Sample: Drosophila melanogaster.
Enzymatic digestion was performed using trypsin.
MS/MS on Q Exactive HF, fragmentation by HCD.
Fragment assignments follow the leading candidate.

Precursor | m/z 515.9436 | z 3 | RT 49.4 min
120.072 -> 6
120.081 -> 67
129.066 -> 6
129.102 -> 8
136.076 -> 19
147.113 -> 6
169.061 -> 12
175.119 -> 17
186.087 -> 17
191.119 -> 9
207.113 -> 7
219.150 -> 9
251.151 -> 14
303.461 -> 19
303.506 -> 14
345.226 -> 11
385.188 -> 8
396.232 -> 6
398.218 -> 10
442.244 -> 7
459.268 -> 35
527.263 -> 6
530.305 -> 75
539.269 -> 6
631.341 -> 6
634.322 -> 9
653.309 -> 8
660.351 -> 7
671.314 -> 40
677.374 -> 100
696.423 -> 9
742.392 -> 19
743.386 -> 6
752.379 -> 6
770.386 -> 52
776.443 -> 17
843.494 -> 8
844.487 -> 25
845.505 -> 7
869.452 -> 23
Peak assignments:
677.374: y6
530.305: y5
120.081: imm(F)
770.386: b7
671.314: b6
459.268: y4
869.452: b8
742.392: a7
776.443: y7
186.087: internal AN
175.119: y1
251.151: b2
345.226: y3
398.218: b3
653.309: b6-H2O
442.244: y4-NH3
660.351: y6-NH3
752.379: b7-H2O
527.263: b4
Candidate: LHFESGVVFANGIR
Confidence in the match: confident
Mods: none; Formula: C71H108N20O19; Calculated mass: 1544.8100 Da; Mass error: -0.6 ppm; Intensity explained: 72%; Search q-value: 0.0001; Source protein: RE21095p (GstE6, Q7JZM3); Protein positions: 109-122; Residues whose order the peaks leave open: L1-H2, S5-G6, G12-I13